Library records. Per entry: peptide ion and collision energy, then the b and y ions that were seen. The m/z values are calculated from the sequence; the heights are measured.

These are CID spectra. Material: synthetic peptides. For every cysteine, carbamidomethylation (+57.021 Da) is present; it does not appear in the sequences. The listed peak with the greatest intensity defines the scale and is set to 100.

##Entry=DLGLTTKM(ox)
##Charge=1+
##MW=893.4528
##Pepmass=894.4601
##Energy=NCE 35
m/z intensidad asignación
286.140 7 b3
294.148 13 y2
395.196 25 y3
399.224 12 b4
496.244 29 y4
500.271 30 b5
601.319 47 b6
609.328 7 y5
666.349 38 y6
729.414 63 b7
779.433 100 y7

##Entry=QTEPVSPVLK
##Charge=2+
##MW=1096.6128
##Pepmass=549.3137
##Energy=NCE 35
m/z intensidad asignación
230.114 8 b2
359.156 8 b3
370.239 100 y7 2+
456.209 24 b4
543.350 40 y5
642.309 8 b6
739.362 64 b7
868.514 16 y8

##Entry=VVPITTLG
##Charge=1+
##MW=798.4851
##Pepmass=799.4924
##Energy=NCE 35
m/z intensidad asignación
391.219 2 y4
409.281 3 b4
510.329 4 b5
601.356 70 y6
611.376 12 b6
724.460 100 b7

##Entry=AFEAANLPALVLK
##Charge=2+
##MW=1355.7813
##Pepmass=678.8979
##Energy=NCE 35
m/z intensidad asignación
219.113 6 b2
260.197 20 y2
348.155 11 b3
359.265 12 y3
419.193 10 b4
472.349 6 y4
490.230 19 b5
543.386 2 y5
569.845 15 y11 2+
604.273 10 b6
640.439 100 y6
643.379 2 y12 2+
717.357 32 b7
753.523 32 y7
867.566 63 y8
885.446 1 b9
938.603 33 y9
998.531 11 b10
1009.640 27 y10
1097.599 39 b11
1138.683 8 y11
1210.683 7 b12

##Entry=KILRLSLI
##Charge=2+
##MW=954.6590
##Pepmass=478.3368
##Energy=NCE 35
m/z intensidad asignación
242.186 4 b2
245.186 8 y2
312.731 5 b5 2+
332.218 2 y3
355.270 4 b3
356.247 8 b6 2+
412.789 100 b7 2+
414.289 2 y7 2+
445.302 2 y4
511.371 6 b4
601.403 7 y5
624.456 6 b5
711.488 12 b6
714.487 60 y6
824.572 17 b7
827.571 54 y7

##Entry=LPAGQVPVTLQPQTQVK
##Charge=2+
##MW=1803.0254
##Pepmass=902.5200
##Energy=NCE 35
m/z intensidad asignación
467.261 5 b5
475.287 2 y4
521.798 6 y9 2+
566.330 24 b6
619.859 2 y11 2+
700.399 24 y6
762.451 6 b8
828.457 5 y7
845.978 4 y16 2+
863.499 2 b9
941.541 4 y8
976.583 4 b10
1042.589 9 y9
1104.641 15 b11
1141.658 2 y10
1238.710 100 y11
1329.753 1 b13
1337.779 9 y12
1522.859 1 y14
1593.896 1 y15

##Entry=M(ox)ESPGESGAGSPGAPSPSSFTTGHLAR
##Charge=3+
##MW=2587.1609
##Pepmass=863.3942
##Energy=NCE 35
m/z intensidad asignación
277.085 6 b2
364.117 8 b3
553.320 3 y5
587.304 16 y11 2+
630.820 2 y12 2+
647.234 5 b6
654.368 2 y6
679.347 42 y13 2+
714.865 6 y14 2+
734.266 3 b7
743.376 3 y15 2+
755.416 4 y7
791.902 71 y16 2+
835.418 7 y17 2+
899.448 5 y19 2+
902.484 3 y8
919.346 4 b10
927.958 13 y20 2+
971.474 23 y21 2+
989.516 6 y9
1006.378 15 b11
1035.996 2 y22 2+
1064.506 2 y23 2+
1076.548 1 y10
1113.033 100 y24 2+
1115.471 3 b24 2+
1156.549 30 y25 2+
1173.601 8 y11
1221.070 2 y26 2+
1231.490 10 b14
1260.633 1 y12
1357.686 9 y13
1415.574 1 b16

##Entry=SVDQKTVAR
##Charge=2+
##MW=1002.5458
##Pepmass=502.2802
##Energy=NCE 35
m/z intensidad asignación
175.119 8 y1
187.108 16 b2
246.156 12 y2
279.648 2 b5 2+
287.687 2 y5 2+
302.135 12 b3
345.224 19 y3
351.716 30 y6 2+
409.230 100 y7 2+
430.193 8 b4
446.272 84 y4
458.764 12 y8 2+
558.288 4 b5
574.367 48 y5
659.336 5 b6
702.426 28 y6
758.404 3 b7
817.453 51 y7
829.441 5 b8